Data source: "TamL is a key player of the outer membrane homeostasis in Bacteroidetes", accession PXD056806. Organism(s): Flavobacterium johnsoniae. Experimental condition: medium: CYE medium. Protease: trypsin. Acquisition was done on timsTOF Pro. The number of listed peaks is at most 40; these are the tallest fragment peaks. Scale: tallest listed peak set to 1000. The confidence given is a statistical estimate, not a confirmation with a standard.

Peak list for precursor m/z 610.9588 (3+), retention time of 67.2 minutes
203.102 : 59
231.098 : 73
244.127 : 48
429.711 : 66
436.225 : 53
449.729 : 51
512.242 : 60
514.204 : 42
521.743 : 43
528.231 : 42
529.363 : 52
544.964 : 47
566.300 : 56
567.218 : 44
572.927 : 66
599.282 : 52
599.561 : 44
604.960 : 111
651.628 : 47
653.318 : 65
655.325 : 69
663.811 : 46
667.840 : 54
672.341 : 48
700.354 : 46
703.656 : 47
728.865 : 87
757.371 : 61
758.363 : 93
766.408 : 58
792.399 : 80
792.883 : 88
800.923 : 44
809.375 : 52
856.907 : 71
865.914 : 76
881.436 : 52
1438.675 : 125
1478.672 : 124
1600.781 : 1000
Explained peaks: y5 566.300, y6 653.318, y7 766.408, y8 881.436, y12 2+ 700.354, y13 2+ 728.865, y14 2+ 757.371, y15 1600.781, b2 231.098, y16-NH3 2+ 856.907, a2 203.102, parent-H2O 3+ 604.960
Best match: TESGGGWKFDLSNTFGK 0.99
Calculated monoisotopic mass: 1829.8584 Da | Precursor mass error: -2.1 ppm | Matched intensity: 51% | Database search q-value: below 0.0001 | Neutral mass: 1829.855 Da